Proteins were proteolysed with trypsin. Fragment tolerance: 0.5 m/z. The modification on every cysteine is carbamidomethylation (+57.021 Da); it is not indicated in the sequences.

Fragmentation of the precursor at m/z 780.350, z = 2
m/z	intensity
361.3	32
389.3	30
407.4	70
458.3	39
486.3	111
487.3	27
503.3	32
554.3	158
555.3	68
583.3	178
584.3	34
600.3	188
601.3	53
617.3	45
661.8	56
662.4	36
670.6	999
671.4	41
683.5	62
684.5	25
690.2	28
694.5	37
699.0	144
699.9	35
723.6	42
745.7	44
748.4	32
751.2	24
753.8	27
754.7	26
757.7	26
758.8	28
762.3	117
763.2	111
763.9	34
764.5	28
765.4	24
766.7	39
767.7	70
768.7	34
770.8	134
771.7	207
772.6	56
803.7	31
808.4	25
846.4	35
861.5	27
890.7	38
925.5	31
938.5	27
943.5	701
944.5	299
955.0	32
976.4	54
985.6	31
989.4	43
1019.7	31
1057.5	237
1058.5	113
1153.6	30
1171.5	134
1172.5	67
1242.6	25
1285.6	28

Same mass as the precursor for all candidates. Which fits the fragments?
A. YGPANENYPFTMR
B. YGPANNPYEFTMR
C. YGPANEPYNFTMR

Option B.

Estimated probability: 99%
What each peak is: 670.6 y(11)^2 | 943.5 y(7) | 944.5 y(7) iso1 | 1057.5 y(8) | 771.7 prec-H2O^2 | 600.3 b(6)-NH3 | 554.3 y(4) | 699.0 y(12)^2 | 1171.5 y(9) | 1058.5 y(8) iso1 | 486.3 b(5)-NH3 | 407.4 y(3) | 555.3 y(4) iso1 | 1172.5 y(9) iso1 | 683.5 y(5) | 601.3 b(6)-NH3 iso1 | 617.3 b(6) | 989.4 b(9)-NH3 | 846.4 y(6) | 361.3 a(4) | 503.3 b(5) | 925.5 y(7)-H2O | 487.3 b(5)-NH3 iso1 | 684.5 y(5) iso1 | 1242.6 y(10)